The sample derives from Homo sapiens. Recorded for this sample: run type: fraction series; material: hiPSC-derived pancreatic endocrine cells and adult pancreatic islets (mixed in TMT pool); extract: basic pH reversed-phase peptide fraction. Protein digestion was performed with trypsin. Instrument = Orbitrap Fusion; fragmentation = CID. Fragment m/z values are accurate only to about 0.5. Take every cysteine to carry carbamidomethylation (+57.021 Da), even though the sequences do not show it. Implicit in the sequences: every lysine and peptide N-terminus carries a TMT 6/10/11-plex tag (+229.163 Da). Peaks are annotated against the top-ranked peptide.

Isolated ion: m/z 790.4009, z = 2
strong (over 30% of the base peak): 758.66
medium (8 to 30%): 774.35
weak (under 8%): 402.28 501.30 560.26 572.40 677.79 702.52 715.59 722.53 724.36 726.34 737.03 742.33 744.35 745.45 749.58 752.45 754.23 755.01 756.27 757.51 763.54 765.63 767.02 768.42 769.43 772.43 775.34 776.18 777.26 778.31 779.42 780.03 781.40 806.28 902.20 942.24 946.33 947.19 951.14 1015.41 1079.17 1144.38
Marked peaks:
b6: 774.35
b9 +QIE: 1144.38
p-H2O²⁺: 781.40
b6 iso1: 775.34
Match: ATVASDQIEM[+15.9949]NR - 90%
Modified residues: oxidation on M10 | Molecular formula: C61[13C]4H111N18[15N]O24S | Theoretical neutral mass: 1578.7875 Da | Matched intensity: 10% | Protein: Cytospin-A (SPECC1L, Q69YQ0)